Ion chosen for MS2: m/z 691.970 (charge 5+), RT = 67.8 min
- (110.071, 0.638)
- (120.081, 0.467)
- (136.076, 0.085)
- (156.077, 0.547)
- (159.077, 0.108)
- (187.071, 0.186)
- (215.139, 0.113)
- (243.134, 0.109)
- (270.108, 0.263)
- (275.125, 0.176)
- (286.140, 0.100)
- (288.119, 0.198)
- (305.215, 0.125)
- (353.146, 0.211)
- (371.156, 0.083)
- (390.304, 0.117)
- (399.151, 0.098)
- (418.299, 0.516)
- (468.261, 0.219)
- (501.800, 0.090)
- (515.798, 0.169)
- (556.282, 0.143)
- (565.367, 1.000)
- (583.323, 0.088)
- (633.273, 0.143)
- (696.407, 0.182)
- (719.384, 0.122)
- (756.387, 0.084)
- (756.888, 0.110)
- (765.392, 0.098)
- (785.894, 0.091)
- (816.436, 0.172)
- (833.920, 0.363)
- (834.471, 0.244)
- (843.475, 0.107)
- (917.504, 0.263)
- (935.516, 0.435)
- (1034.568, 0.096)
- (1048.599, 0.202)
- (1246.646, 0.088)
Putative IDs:
#1 (+304.21)-IFPGDTILETGEVIPPMK(+304.21)EFPDQHH 90%
Mods: a TMTpro tag on the N-terminus and a TMTpro tag on K18
Explained intensity: 77%
Backbone bonds with an ion: 8 of 24
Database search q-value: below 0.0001
Protein: NADH dehydrogenase [ubiquinone] 1 beta subcomplex subunit 6 (NDUFB6, O95139)
Measured neutral mass: 3454.814 Da
Order taken from the database: P3-D5, L8-I14, P15-F20, P21-H24
Peak identities:
- (110.071, 0.638) "H immonium"
- (120.081, 0.467) "F immonium"
- (136.076, 0.085) "?"
- (156.077, 0.547) "y1"
- (159.077, 0.108) "int TG"
- (187.071, 0.186) "int GE"
- (215.139, 0.113) "int TI"
- (243.134, 0.109) "int LE"
- (270.108, 0.263) "int PGD"
- (275.125, 0.176) "y2-18"
- (286.140, 0.100) "int GEV"
- (288.119, 0.198) "int ETG"
- (305.215, 0.125) "tag ion"
- (353.146, 0.211) "?"
- (371.156, 0.083) "int PGDT"
- (390.304, 0.117) "a1"
- (399.151, 0.098) "?"
- (418.299, 0.516) "b1"
- (468.261, 0.219) "?"
- (501.800, 0.090) "?"
- (515.798, 0.169) "?"
- (556.282, 0.143) "y11(3+)"
- (565.367, 1.000) "b2"
- (583.323, 0.088) "?"
- (633.273, 0.143) "y5"
- (696.407, 0.182) "?"
- (719.384, 0.122) "?"
- (756.387, 0.084) "?"
- (756.888, 0.110) "?"
- (765.392, 0.098) "?"
- (785.894, 0.091) "?"
- (816.436, 0.172) "?"
- (833.920, 0.363) "y11(2+)"
- (834.471, 0.244) "b5"
- (843.475, 0.107) "?"
- (917.504, 0.263) "b6-18"
- (935.516, 0.435) "b6"
- (1034.568, 0.096) "int PPMK(+304.21)EF"
- (1048.599, 0.202) "b7"
- (1246.646, 0.088) "?"

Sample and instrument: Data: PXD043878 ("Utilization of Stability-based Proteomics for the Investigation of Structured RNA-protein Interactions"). The sample analysed here came from Homo sapiens. Sample details: strain: LNCaP; material: nuclear lysate. Digestion was done with trypsin. Acquired on Orbitrap Exploris 480 with HCD.